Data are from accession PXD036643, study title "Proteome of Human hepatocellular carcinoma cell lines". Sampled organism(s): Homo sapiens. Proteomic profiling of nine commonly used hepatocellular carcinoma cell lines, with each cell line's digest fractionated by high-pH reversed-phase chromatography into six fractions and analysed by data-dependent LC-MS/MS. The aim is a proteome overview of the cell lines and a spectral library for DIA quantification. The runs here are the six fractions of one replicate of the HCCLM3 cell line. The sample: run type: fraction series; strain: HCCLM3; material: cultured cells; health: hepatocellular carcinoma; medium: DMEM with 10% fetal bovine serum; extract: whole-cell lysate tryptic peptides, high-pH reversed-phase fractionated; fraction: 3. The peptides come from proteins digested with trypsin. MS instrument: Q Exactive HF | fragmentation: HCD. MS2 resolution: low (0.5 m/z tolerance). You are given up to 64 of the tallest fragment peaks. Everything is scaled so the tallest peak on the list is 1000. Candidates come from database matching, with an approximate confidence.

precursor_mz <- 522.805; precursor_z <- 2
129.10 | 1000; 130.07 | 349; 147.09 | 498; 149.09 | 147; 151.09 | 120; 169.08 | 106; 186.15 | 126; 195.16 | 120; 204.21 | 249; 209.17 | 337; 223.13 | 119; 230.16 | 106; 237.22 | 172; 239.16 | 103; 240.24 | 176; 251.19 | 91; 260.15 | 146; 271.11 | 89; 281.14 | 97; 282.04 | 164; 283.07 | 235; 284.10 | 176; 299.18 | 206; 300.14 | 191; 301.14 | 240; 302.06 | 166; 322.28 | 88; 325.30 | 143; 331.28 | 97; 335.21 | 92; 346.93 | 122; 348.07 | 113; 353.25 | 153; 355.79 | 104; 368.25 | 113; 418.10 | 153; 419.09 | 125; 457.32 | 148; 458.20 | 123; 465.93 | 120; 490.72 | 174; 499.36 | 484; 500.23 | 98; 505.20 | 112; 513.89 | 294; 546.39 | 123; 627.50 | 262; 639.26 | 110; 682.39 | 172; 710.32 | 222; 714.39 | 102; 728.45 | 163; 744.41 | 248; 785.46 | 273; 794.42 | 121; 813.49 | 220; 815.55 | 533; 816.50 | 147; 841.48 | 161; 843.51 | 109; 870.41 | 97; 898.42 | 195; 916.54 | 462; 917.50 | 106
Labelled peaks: 129.10 y1-H2O | 147.09 y1 | 230.16 b2 | 260.15 y2 | 299.18 b3-H2O | 331.28 y3 | 418.10 b4 | 457.32 b5-H2O | 499.36 y5 | 500.23 y5 isotope | 513.89 parent-H2O++ | 546.39 b6 | 627.50 y7 | 714.39 b8 | 728.45 y8 | 785.46 b9 | 815.55 y9 | 816.50 y9 isotope | 916.54 y10 | 917.50 y10 isotope
Best candidate: KTSTGAPAAIK
Confidence: 99%
PTMs: none
Elemental formula: C45H81N13O15
Intensity explained: 44%
Backbone bonds with an ion: 8 of 10
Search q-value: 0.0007
Source protein: Macrophage-capping protein (CAPG, P40121)
Protein positions: 127-137
Protein's organism: Homo sapiens
Measured neutral mass: 1043.595 Da
Specificity: one end was not made by the enzyme
Residues the ladder does not order: G5-A6, P7-A8